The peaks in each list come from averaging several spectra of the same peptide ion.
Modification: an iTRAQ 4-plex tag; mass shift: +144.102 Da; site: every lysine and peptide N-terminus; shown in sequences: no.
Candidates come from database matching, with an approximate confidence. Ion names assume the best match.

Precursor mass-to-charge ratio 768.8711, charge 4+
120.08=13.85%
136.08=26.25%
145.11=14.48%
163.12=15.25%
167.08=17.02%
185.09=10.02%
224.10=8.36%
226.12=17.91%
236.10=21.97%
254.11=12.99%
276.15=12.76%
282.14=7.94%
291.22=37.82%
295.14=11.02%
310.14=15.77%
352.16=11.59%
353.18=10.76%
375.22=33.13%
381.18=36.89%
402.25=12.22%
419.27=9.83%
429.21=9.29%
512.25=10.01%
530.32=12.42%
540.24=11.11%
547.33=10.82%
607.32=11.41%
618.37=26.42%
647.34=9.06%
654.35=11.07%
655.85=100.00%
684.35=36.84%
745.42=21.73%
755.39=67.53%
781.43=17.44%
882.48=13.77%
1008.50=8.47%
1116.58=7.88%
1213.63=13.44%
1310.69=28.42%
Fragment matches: 291.22 [y1 +K]; 419.27 [y2 +Q]; 547.33 [y3 +Q]; 618.37 [y4 +A]; 781.43 [y5 +Y]; 882.48 [y6 +T]; 1116.58 [y8 +SF]; 1213.63 [y9 +P]; 607.32 [y9++]; 1310.69 [y10 +P]; 655.85 [y10++]; 276.15 [b1 +M]; 375.22 [b2 +V]; 684.35 [b5 +PPD]; 755.39 [b6 +A]; 402.25 [y2-NH3]; 647.34 [y10-NH3++]; 1008.50 [b9-H2O]; 167.08 [PS-H2O internal]; 185.09 [PS internal]; 226.12 [PQ internal]; 282.14 [PPS internal]; 310.14 [PPD internal]; 381.18 [PPDA internal]; 429.21 [PPSF internal]; 120.08 [Imm-F]; 136.08 [Imm-Y]; 145.11 [tag ion]
Proposed peptide: MVPPDAPSSVSTGS[+79.9663]PQPPSFTYAQQK
Match confidence: 0.45
Not ruled out: MVPPDAPS[+79.9663]SVSTGSPQPPSFTYAQQK, probability 0.20; MVPPDAPSS[+79.9663]VSTGSPQPPSFTYAQQK, probability 0.20; MVPPDAPSSVS[+79.9663]TGSPQPPSFTYAQQK, probability 0.10
The doubt is over which residue is modified.
Organism: Mus musculus

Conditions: Sample origin: Mus musculus. Fragmentation was done with HCD.